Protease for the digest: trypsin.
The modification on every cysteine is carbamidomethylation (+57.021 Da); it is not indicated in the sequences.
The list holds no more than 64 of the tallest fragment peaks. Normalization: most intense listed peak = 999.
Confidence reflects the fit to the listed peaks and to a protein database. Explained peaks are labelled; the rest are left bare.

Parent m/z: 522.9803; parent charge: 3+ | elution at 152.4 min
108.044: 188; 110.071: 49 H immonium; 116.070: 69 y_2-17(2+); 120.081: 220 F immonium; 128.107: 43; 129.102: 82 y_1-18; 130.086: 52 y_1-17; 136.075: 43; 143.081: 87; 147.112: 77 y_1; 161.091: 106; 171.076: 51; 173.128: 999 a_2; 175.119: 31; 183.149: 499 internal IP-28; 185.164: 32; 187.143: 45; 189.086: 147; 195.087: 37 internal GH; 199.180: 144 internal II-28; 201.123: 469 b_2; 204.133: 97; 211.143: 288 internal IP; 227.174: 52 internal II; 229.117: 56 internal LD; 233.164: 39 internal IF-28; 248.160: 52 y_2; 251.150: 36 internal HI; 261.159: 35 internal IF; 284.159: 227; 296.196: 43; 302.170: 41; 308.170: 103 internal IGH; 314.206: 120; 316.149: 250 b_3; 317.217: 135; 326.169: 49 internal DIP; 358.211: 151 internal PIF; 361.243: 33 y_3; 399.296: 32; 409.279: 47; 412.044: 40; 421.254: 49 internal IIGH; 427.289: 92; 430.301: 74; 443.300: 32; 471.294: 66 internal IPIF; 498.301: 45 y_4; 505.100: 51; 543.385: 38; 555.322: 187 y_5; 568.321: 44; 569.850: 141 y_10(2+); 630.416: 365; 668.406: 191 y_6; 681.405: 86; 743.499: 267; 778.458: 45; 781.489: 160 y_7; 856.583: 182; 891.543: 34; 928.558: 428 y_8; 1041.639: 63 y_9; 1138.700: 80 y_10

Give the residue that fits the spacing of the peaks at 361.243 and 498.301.
Gap: 137.058 | Match: histidine (H) | Residue mass: 137.059

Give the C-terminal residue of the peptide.
K, that is, lysine.

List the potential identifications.
1) SLDIPIFIIGHITK	high, 99%

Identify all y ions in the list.
y1, y2, y3, y4, y5, y6, y7, y8, y9 and y10.

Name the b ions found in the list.
b2 and b3.

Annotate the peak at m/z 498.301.
The m/z 498.301 peak is y_4, meaning the last 4 residues (HITK), charge 1+.

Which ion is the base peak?
The peak at m/z 173.128 comes from a_2, that is, the first 2 residues (SL), charge 1+, minus CO.